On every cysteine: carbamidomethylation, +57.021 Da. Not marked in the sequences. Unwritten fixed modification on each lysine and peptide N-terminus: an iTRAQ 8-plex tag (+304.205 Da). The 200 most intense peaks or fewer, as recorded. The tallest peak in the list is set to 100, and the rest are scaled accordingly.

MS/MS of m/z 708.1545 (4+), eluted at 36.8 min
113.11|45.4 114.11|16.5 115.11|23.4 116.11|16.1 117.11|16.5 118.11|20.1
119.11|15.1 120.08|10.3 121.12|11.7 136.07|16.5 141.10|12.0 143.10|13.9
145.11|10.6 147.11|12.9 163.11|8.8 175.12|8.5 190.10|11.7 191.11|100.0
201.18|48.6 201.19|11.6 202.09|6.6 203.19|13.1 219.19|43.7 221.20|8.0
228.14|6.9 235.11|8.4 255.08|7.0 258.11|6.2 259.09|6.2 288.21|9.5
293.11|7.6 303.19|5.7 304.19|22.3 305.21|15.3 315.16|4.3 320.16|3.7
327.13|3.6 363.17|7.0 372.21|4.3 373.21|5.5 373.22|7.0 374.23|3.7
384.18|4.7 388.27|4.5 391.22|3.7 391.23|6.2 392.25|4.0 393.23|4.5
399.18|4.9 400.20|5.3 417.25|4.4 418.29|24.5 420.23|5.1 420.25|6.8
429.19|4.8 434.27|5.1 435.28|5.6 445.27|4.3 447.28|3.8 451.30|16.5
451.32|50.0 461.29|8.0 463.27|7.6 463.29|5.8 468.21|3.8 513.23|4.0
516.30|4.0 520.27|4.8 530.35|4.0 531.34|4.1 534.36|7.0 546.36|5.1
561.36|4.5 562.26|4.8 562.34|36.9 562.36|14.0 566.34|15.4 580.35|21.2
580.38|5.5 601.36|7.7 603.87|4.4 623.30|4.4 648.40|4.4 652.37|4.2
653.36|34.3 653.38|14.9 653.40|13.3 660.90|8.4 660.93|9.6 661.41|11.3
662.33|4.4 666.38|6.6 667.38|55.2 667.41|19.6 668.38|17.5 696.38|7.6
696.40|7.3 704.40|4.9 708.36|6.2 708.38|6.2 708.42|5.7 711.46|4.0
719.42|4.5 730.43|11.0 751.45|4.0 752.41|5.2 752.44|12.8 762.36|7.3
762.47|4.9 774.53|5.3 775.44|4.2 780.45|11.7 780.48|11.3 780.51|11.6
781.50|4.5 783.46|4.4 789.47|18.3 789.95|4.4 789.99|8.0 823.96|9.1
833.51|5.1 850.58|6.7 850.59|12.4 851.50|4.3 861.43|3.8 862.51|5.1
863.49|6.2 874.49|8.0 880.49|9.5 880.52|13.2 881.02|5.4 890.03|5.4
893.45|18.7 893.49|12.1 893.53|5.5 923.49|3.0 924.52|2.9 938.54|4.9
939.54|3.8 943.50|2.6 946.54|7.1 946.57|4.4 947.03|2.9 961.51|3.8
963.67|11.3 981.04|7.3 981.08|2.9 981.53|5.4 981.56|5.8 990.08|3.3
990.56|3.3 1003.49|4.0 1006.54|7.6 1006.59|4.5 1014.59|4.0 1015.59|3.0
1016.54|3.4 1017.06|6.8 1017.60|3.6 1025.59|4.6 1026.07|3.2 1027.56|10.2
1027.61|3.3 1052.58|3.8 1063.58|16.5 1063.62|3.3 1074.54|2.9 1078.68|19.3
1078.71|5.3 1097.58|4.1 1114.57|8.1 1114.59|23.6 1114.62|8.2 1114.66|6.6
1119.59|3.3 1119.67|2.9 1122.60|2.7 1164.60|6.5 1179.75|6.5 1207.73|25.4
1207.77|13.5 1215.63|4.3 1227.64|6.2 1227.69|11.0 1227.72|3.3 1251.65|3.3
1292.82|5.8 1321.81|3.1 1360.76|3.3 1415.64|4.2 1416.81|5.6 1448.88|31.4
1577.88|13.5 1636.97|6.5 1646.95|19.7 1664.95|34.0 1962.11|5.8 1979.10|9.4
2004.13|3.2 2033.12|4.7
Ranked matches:
- IKIDELQESLNSAISEK	firm, 99%
PTMs: only the fixed ones; Formula: C103[13C]21H213N30[15N]3O40; Theoretical neutral mass: 2828.6263 Da; Backbone bonds with an ion: 16 of 16; Residues whose order the peaks leave open: none
Interpreted peaks:
113.11 reporter
114.11 reporter
115.11 reporter
116.11 reporter
117.11 reporter
118.11 reporter
119.11 reporter
121.12 reporter
305.21 cleaved tag
315.16 int SLN
417.25 y5-18^2
418.29 b1
451.32 y1
531.34 b4-17^2
562.34 y2-18
580.35 y2
660.93 b6^2
661.41 int KID
667.38 y3
762.47 y4-18
780.45 b8-18^2
780.48 y4
789.47 b8^2
823.96 b9-18^2
833.51 y5-18
850.59 b2
851.50 y5
880.52 b10-18^2
881.02 b10-18^2 13C
938.54 y6
946.54 b11^2
947.03 b11^2 13C
963.67 b3
981.04 b12-18^2
981.56 b12-17^2
1017.06 b13-17^2
1025.59 b13^2
1052.58 y7
1078.71 b4
1179.75 a5
1207.77 b5
1448.88 b7
1636.97 a9
1646.95 b9-18
1664.95 b9
1962.11 b12-17
1979.10 b12
2033.12 b13-17
Likely interfering peptide: SAVPSGASTGIYEALELR, 3+, precursor 709.04. Ions: y1 175.12, y5 601.36, b7 874.49, b8 961.51, y9 1063.58, b10 1119.59, y11 1251.65

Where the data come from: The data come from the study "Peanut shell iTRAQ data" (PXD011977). The sample under study is from Arachis hypogaea. Peptides were produced with trypsin as the protease. Mass spectrometer used: TripleTOF 5600.